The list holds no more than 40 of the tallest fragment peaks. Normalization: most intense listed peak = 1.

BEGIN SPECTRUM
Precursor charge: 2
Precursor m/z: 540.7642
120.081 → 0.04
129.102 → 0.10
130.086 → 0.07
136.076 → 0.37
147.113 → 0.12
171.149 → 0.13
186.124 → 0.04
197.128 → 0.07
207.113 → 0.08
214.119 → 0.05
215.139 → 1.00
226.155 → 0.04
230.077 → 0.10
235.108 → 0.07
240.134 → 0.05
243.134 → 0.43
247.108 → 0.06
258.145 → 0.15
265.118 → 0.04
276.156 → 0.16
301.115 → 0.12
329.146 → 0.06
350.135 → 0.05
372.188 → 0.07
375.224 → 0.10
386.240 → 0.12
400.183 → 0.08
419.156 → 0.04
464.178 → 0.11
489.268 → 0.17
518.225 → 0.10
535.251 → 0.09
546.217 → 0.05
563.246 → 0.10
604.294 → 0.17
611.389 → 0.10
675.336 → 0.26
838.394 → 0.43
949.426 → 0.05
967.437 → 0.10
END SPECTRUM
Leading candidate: LEYADNVEK
Match confidence: firm
Lower-ranked matches: -
Modifications: none
Molecular formula: C47H73N11O18
Stretches of unproven order: none
Annotation:
129.10 → y1-H2O+
130.09 → y1-NH3+
136.08 → Y immonium
147.11 → y1+
186.12 → int NV-CO
207.11 → int YA-CO
214.12 → int NV
215.14 → a2+
230.08 → int DN
235.11 → int YA
243.13 → b2+
258.15 → y2-H2O+
276.16 → y2+
301.12 → int ADN
329.15 → int DNV
350.14 → int YAD
375.22 → y3+
400.18 → int ADNV
464.18 → int YADN
489.27 → y4+
604.29 → y5+
675.34 → y6+
838.39 → y7+
949.43 → y8-H2O+
967.44 → y8+

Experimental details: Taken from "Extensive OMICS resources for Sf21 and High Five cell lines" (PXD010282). The study's record names Spodoptera frugiperda and Trichoplusia ni. The sample: strain: Sf21; material: cells; extract: tryptic peptides, high pH reversed-phase prefractionated; method: MaxQuant Andromeda peak list, HCD FTMS. Proteolysis: trypsin. The software merged each recognised isotope cluster into one peak at charge 1.